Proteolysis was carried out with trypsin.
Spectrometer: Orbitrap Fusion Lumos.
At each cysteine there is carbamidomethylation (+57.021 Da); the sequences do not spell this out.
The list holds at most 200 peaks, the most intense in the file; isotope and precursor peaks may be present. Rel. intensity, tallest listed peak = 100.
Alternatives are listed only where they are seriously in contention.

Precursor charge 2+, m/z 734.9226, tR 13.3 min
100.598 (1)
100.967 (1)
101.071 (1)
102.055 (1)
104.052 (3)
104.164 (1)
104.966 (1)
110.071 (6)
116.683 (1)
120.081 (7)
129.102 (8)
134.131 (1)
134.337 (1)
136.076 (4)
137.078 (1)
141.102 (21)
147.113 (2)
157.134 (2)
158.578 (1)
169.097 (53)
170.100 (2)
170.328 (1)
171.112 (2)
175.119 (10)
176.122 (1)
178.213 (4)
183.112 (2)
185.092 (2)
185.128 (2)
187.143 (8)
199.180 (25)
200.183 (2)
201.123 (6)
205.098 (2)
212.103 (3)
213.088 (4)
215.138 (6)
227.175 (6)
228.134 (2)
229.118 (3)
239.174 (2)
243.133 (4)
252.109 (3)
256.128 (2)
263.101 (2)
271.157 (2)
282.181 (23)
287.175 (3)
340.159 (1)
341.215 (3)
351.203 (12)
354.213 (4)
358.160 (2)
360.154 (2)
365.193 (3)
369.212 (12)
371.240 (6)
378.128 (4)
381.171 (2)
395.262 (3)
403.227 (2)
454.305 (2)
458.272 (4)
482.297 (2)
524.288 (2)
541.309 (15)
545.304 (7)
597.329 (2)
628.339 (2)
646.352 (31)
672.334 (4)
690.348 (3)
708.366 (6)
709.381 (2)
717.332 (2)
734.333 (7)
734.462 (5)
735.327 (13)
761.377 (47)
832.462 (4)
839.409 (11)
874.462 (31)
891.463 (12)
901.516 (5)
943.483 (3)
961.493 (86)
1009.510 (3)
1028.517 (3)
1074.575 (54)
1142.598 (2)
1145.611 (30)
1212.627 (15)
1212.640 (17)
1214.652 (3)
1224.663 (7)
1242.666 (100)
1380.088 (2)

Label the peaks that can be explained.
[(175.119, "y1"), (371.240, "y3"), (458.272, "y4"), (545.304, "y5"), (646.352, "y6"), (761.377, "y7"), (874.462, "y8"), (961.493, "y9"), (1074.575, "y10"), (1145.611, "y11"), (1242.666, "y12"), (227.175, "b2"), (395.262, "b4"), (354.213, "y3-NH3"), (628.339, "y6-H2O"), (943.483, "y9-H2O"), (1224.663, "y12-H2O"), (199.180, "a2"), (141.102, "int. PA-CO"), (157.134, "int. AL-CO"), (169.097, "int. PA"), (183.112, "int. LS-H2O"), (185.092, "int. SP"), (185.128, "int. AL"), (201.123, "int. LS"), (229.118, "int. LD"), (282.181, "int. IPA"), (369.212, "int. PALS"), (482.297, "int. PALSL"), (170.100, "int. PA 13C"), (176.122, "y1 13C"), (200.183, "a2 13C")]

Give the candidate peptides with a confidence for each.
LIPALSLDTSSPVR
Certainty: 99%

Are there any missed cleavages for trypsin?
No site was missed.